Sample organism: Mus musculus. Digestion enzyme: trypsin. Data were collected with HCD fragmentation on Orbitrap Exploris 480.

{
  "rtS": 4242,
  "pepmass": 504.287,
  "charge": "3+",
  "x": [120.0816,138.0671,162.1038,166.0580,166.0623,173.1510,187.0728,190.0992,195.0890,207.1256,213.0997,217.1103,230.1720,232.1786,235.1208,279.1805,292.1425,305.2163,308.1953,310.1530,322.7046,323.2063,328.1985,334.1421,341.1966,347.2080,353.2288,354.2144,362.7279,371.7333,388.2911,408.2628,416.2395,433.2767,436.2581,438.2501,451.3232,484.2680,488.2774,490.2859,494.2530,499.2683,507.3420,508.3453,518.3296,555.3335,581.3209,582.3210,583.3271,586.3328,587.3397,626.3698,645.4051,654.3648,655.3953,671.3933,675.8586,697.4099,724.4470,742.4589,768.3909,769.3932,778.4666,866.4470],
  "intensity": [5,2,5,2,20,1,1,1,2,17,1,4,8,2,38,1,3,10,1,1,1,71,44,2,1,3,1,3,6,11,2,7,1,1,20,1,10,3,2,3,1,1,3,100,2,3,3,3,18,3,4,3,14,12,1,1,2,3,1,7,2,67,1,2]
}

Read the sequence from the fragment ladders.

The precursor, m/z 504.287 with charge state 3+, has neutral mass 1509.839 Da.

y ladder, starting at 19.018 for water plus a proton, read from the C-terminus:
y1 451.3232: +432.3054 = K(+304.21)
y2 508.3453: +57.0221 = G
y3 645.4051: +137.0598 = H
y4 742.4589: +97.0538 = P
Subtract the last y ion from the whole peptide (MH+): 768.39 = a gap (residues unknown)

b-ion series, N-terminus onward, starting at 1.007 (a proton):
b1 436.2581: +435.2508 = M with the terminal +304.21
b2 583.3271: +147.0690 = F
b3 654.3648: +71.0377 = A
b4 769.3932: +115.0284 = D
b5 866.4470: +97.0538 = P
From the last b ion to the whole peptide (MH+ - H2O): 626.39 = a gap (residues unknown)

matched_peptide = (tmtpro)-MFADPHGK(tmtpro); calculated_mass = 1509.826 Da.

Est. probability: 99%
Ion assignments: [(120.0816, "imm. F"), (187.0728, "AD internal"), (195.0890, "HG internal"), (207.1256, "PH-CO internal"), (235.1208, "PH internal"), (292.1425, "PHG internal"), (305.2163, "cleaved tag"), (323.2063, "y3++"), (334.1421, "FAD internal"), (371.7333, "y4++"), (408.2628, "a1"), (436.2581, "b1"), (451.3232, "y1"), (508.3453, "y2"), (555.3335, "a2"), (583.3271, "b2"), (626.3698, "a3"), (645.4051, "y3"), (654.3648, "b3"), (724.4470, "y4-H2O"), (742.4589, "y4"), (769.3932, "b4"), (866.4470, "b5")]